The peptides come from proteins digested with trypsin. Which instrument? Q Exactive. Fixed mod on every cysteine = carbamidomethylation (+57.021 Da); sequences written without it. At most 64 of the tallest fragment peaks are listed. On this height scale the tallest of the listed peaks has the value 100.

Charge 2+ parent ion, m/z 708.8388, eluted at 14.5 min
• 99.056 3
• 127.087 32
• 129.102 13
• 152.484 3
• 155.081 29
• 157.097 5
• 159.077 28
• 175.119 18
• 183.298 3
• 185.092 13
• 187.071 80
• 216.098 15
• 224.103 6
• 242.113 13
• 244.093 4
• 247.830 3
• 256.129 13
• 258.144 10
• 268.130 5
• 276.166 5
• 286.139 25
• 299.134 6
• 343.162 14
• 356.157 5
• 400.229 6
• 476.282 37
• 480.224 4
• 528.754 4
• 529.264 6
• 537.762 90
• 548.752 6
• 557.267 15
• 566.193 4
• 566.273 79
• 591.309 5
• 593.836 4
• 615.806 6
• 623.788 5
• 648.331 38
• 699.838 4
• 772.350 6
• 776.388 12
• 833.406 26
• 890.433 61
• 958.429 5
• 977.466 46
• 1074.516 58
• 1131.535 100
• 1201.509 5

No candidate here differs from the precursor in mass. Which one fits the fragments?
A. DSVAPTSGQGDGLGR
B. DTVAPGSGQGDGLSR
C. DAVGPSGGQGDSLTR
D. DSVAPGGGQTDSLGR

DAVGPSGGQGDSLTR, listed as C. Matching the b and y ions to the spectrum gives 1 for A, 1 for B, 17 for C and 5 for D.

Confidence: firm, 99%
Matched peaks:
127.087	internal-GP-CO
129.102	internal-VG-CO
155.081	internal-GP
157.097	internal-VG
159.077	a2
175.119	y1
185.092	internal-PS
187.071	b2
224.103	internal-GPS-H2O
242.113	internal-GPS
258.144	a3
268.130	b3-H2O
276.166	y2
286.139	b3
299.134	internal-GPSG
343.162	b4
476.282	y4
528.754	y11-H2O 2+
537.762	y11 2+
557.267	y12-H2O 2+
566.273	y12 2+
591.309	y5
615.806	y13 2+
648.331	y6
699.838	p-H2O 2+
776.388	y7
833.406	y8
890.433	y9
977.466	y10
1074.516	y11
1131.535	y12